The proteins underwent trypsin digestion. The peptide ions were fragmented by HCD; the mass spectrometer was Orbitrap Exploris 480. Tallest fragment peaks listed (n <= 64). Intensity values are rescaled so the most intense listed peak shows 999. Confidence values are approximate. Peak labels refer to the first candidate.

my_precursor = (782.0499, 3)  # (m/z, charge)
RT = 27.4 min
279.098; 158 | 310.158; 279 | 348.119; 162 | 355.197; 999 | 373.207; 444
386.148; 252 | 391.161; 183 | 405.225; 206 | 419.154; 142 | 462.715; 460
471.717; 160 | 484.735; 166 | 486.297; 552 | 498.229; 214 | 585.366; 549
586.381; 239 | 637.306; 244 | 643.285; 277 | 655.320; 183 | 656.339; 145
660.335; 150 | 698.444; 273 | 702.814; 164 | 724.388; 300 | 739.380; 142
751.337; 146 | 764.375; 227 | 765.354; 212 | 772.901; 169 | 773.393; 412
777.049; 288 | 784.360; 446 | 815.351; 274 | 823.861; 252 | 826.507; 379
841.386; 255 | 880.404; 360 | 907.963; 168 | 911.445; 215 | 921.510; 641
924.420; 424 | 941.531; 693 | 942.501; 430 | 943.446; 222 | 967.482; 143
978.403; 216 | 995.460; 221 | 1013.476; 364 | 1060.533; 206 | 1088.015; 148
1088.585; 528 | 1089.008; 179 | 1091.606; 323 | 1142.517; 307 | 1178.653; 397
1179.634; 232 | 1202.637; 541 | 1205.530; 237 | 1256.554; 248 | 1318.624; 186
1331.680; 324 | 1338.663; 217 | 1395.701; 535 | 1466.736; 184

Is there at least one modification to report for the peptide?
No reportable modification.

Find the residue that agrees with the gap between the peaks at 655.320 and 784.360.
The residue matching the gap of 129.040 is glutamate (E), residue mass 129.043.

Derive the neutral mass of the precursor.
It is 2343.128 Da, since (m/z − 1.00728) × 3 gives that value.

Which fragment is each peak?
355.197 → y3-H2O
941.531 → y8
486.297 → y4
585.366 → y5
1202.637 → y10
1088.585 → y9
462.715 → b9-H2O^2+
784.360 → b7
373.207 → y3
924.420 → b9-H2O
826.507 → y7
1013.476 → b10
880.404 → b16^2+
1331.680 → y11
1142.517 → b11
815.351 → b15-NH3^2+
698.444 → y6
841.386 → b8
823.861 → b15^2+
1256.554 → b12
637.306 → b6-H2O
995.460 → b10-H2O
498.229 → b10-H2O^2+
405.225 → b4
655.320 → b6
391.161 → int. ENF
471.717 → b9^2+

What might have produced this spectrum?
AHPVSYEGTAENFDQLVLEPK
Probability: 99%
Could also be: n/a

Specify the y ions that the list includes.
y3, y4, y5, y6, y7, y8, y9, y10 and y11.

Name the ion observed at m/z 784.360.
The ion at m/z 784.360 is b7, corresponding to the first 7 residues (AHPVSYE), charge 1+.